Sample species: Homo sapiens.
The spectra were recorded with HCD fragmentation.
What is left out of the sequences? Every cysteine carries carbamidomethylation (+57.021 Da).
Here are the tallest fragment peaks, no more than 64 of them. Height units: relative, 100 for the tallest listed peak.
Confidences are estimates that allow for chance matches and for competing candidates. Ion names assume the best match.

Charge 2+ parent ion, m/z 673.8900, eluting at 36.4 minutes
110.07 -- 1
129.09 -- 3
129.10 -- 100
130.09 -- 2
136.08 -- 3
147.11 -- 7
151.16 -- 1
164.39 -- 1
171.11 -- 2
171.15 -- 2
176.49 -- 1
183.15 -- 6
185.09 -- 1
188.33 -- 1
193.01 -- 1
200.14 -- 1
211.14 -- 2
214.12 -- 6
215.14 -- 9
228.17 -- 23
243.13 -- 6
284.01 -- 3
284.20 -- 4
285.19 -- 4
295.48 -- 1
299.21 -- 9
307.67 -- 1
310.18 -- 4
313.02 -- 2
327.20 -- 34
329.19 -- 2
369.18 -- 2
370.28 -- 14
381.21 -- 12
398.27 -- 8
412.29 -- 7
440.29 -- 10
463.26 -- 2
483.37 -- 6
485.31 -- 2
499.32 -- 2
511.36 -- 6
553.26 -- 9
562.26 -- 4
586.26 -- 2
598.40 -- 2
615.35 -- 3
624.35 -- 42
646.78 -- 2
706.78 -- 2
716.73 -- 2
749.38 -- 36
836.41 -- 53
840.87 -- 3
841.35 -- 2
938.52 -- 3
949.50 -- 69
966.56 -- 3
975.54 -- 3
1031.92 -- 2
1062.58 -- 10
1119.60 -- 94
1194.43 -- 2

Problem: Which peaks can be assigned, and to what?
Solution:
ion	m/z
y1 +K	147.11
y2 +Y	310.18
y3 +A	381.21
y5 +GD	553.26
y7 +PV	749.38
y8 +S	836.41
y9 +I	949.50
y10 +I	1062.58
y11 +G	1119.60
y12++ +K	624.35
b2 +VK	228.17
b3 +G	285.19
b4 +I	398.27
b5 +I	511.36
b6 +S	598.40
b10	966.56
y1-H2O	129.10
y1-NH3	130.09
y12-H2O++	615.35
b2-NH3	211.14
a4	370.28
a5	483.37
int(GI)	171.11
int(GII)	284.20
int(KGI)	299.21
int(PVGD)	369.18
int(KGII)	412.29
immonium Y	136.08

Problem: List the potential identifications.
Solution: VKGIISPVGDAYK 90%

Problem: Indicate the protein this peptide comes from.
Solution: Nicotinamide/nicotinic acid mononucleotide adenylyltransferase 1 (NMNAT1, Q9HAN9), residues 44 to 56.